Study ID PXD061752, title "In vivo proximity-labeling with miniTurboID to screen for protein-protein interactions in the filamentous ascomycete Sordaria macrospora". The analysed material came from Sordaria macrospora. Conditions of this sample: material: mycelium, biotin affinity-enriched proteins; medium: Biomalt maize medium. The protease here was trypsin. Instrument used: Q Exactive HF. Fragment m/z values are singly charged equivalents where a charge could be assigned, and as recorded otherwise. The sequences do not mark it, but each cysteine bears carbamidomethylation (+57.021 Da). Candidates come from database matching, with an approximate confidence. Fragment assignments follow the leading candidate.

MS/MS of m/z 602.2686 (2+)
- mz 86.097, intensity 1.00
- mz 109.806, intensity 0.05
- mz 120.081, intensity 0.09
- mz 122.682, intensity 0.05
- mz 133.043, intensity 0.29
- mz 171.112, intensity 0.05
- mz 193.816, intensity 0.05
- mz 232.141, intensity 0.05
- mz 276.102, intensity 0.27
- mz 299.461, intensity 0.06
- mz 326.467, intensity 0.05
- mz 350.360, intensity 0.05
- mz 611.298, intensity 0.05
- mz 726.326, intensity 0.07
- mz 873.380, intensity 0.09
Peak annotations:
ion	m/z
imm(L/I)	86.097
imm(C(cam))	133.043
imm(F)	120.081
y6	726.326
b2	171.112
y5	611.298
y2	232.141
Peptide: IGCFDTFMGR
ID confidence: very strong
Alternative assignments: -
Theoretical neutral mass: 1202.5213 Da
Bond coverage: 4 of 9
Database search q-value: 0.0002
Source protein: Mitochondrial 2-oxoglutarate/malate carrier protein (SMACR_12602, A0A8S8ZQB5)
Protein's organism: Sordaria macrospora
Precursor neutral mass: 1202.523 Da
Order not fixed by the main ion series: I1-G2, C3-F4, T6-M8, G9-R10